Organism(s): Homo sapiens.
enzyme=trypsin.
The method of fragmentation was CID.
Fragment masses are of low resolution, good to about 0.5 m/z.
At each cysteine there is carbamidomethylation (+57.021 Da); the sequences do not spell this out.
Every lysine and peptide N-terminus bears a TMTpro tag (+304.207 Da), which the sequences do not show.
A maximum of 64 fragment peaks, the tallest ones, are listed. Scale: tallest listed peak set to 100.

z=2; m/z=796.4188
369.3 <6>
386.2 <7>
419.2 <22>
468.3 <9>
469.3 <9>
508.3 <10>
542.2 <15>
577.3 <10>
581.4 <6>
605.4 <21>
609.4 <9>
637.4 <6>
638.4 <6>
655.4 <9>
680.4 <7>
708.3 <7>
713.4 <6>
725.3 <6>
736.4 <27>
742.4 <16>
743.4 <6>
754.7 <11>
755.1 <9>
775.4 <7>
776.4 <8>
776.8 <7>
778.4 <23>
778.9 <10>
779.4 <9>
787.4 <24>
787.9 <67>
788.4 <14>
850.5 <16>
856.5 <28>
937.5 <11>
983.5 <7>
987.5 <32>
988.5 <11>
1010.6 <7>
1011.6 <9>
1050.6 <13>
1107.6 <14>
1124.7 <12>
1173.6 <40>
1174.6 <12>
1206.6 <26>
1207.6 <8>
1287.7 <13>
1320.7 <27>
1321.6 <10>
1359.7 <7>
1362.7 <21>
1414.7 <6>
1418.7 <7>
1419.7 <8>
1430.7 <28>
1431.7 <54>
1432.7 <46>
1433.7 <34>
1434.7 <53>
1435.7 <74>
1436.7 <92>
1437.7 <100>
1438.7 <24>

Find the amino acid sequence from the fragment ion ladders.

Neutral precursor mass: 1590.823 Da, from m/z 796.4188 at charge 2+.

Take water plus a proton (19.018) as the start and read the y series from the C-terminus:
y? 386.2: +367.2 = an unread stretch
y? 542.2: +156.0 = a gap (could be R, or G + V, in either order)
y? 655.4: +113.2 = L/I
y? 742.4: +87.0 = S
y? 856.5: +114.1 = N
y? 987.5: +131.0 = M
y? 1173.6: +186.1 = W
Delta mass, final y ion to intact peptide (MH+): 418.2 = N with the terminal +304.21

The b-ion series, read from the N-terminus, with a start of 1.007 (one proton):
b1 419.2: +418.2 = N with the terminal +304.21
b2 605.4: +186.2 = W
b3 736.4: +131.0 = M
b4 850.5: +114.1 = N
b5 937.5: +87.0 = S
b6 1050.6: +113.1 = L/I
b7 1107.6: +57.0 = G
b8 1206.6: +99.0 = V
b9 1320.7: +114.1 = N
Last b ion to MH+ minus water: 253.1 = a gap (could be P + R, in either order)

That gives NWMNSLGVN(253.1 Da); these steps do not settle the rest. Any L could be I.

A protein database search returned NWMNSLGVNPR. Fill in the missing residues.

253.1: PR, 253.154 by calculation
Total: 1590.826 Da calculated, 1590.823 Da from the precursor.

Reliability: 0.99
Matched peaks:
- 787.9: parent-H2O++
- 1173.6: y10+
- 987.5: y9+
- 856.5: y8+
- 1320.7: b9+
- 736.4: b3+
- 1206.6: b8+
- 419.2: b1+
- 605.4: b2+
- 742.4: y7+
- 850.5: b4+
- 542.2: y5+
- 1107.6: b7+
- 1050.6: b6+
- 1174.6: y10+ 13C
- 937.5: b5+
- 988.5: y9+ 13C
- 1321.6: b9+ 13C
- 577.3: a2+
- 468.3: y4-NH3+
- 655.4: y6+
- 1207.6: b8+ 13C
- 386.2: y3+
- 708.3: a3+
- 637.4: y6-H2O+
- 369.3: y3-NH3+
- 725.3: y7-NH3+
- 743.4: y7+ 13C